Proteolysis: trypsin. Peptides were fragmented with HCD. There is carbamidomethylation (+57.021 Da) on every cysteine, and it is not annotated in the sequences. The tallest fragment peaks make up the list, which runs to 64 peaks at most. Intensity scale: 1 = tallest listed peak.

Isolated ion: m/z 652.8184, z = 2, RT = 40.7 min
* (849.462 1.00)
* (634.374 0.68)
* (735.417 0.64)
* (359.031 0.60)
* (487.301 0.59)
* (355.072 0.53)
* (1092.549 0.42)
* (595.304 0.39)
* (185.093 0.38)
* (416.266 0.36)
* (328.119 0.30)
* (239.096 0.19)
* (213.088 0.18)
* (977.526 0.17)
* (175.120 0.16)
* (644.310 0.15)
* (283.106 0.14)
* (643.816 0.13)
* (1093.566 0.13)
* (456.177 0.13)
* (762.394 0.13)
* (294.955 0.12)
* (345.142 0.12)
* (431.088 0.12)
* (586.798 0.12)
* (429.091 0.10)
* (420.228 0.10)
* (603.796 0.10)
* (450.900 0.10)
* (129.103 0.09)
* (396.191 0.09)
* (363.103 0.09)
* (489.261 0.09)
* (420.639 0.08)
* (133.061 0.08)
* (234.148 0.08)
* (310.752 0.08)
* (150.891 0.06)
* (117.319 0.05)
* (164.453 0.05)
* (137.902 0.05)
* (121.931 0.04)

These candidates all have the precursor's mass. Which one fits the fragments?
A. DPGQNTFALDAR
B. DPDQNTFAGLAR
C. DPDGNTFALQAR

Answer: B
Matching b and y ions: 4 for A, 13 for B and 8 for C.

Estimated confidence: confident
Fragment assignments:
175.120 y1
185.093 a2
213.088 b2
328.119 b3
416.266 y4
456.177 b4
487.301 y5
489.261 y9++
586.798 y11-NH3++
595.304 y11++
634.374 y6
643.816 parent-H2O++
644.310 parent-NH3++
735.417 y7
849.462 y8
977.526 y9
1092.549 y10